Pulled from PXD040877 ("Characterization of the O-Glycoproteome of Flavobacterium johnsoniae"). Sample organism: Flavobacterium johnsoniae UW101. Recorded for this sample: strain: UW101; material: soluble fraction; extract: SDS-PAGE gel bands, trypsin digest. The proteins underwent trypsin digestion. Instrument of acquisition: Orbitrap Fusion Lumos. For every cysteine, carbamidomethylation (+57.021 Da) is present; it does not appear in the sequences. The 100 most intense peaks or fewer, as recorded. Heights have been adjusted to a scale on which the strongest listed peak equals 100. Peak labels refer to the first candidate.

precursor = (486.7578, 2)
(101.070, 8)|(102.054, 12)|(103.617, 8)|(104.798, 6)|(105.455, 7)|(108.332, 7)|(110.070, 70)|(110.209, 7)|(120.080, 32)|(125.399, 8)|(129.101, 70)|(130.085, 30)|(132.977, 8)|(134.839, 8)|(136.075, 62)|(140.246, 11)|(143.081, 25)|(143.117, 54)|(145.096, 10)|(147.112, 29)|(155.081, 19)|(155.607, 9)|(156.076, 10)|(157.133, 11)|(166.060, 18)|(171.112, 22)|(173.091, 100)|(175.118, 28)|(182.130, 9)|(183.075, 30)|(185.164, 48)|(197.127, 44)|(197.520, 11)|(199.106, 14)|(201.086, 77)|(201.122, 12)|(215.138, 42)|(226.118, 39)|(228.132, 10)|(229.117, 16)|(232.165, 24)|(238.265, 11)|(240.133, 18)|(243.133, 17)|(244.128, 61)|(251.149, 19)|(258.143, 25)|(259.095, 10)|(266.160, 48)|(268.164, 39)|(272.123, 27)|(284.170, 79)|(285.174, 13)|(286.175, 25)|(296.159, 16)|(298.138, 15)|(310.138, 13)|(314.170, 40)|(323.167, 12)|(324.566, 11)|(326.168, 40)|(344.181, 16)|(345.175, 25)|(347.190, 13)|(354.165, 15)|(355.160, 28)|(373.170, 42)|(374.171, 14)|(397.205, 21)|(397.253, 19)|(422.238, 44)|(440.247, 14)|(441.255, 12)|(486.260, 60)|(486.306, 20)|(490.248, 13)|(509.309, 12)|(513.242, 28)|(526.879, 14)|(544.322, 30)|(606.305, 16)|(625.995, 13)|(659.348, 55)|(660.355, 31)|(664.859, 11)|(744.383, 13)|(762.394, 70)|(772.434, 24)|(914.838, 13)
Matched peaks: 147.112 = y1, 284.170 = y2, 397.253 = y3, 544.322 = y4, 659.348 = y5, 772.434 = y6, 422.238 = y7 2+, 201.086 = b2, 314.170 = b3, 129.101 = y1-H2O, 130.085 = y1-NH3, 266.160 = y2-H2O, 183.075 = b2-H2O, 296.159 = b3-H2O, 102.054 = a1, 173.091 = a2, 286.175 = a3, 513.242 = int DFIH, 110.070 = imm(H), 120.080 = imm(F), 285.174 = y2 13C, 660.355 = y5 13C
First choice: EAIDFIHK, probability 99%
Mods: none
Molecular formula: C45H69N11O13
Calculated mass: 971.5076 Da
Precursor mass error: -6.8 ppm
Share of listed intensity explained: 39%
Source protein: Uncharacterized protein (Fjoh_3666, A5FDP5)
Taxon: Flavobacterium johnsoniae
Precursor neutral mass: 971.501 Da
Order not fixed by the main ion series: none